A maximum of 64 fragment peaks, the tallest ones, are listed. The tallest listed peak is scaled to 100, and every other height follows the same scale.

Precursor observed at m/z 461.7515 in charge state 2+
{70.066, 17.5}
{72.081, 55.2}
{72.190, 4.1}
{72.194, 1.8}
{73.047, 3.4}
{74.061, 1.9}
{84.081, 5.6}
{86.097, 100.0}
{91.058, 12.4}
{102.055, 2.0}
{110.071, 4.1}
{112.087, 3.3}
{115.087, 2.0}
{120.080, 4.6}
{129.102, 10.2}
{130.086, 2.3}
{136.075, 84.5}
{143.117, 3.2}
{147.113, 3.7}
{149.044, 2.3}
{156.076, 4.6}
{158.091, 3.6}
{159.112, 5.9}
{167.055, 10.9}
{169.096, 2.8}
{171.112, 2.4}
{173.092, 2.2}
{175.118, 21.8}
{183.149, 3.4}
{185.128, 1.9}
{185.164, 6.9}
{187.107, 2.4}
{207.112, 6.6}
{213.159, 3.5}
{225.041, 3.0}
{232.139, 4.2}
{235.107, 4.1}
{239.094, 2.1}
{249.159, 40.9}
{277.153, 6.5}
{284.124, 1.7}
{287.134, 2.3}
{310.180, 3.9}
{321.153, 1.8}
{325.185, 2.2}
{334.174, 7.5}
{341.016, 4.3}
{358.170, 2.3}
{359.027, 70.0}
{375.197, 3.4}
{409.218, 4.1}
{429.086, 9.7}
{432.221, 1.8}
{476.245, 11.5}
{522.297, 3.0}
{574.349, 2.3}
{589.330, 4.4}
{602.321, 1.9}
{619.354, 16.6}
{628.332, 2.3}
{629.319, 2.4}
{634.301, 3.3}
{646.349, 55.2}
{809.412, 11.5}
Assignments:
y1	175.118
y3	375.197
y4	476.245
y5	589.330
y6	646.349
y7	809.412
b2	277.153
b3	334.174
y1-NH3	158.091
y2-NH3	287.134
y3-NH3	358.170
y6-NH3	629.319
a2	249.159
internal GL-CO	143.117
internal GL	171.112
internal TA	173.092
imm T	74.061
imm L/I	86.097
imm E	102.055
imm R-NH3	112.087
imm Y	136.075
Possible identities:
1) LYGLTAER: high
Modifications: none
Chemical formula: C41H67N11O13
Explained intensity: 54%
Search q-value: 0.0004
Organism: Nitrospira moscoviensis
Observed mass: 921.488 Da
Stretches of unproven order: A6-E7

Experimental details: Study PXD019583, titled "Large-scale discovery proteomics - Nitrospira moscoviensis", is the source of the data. Species sampled: Nitrospira moscoviensis. The digest was prepared with trypsin. Which instrument? Q Exactive.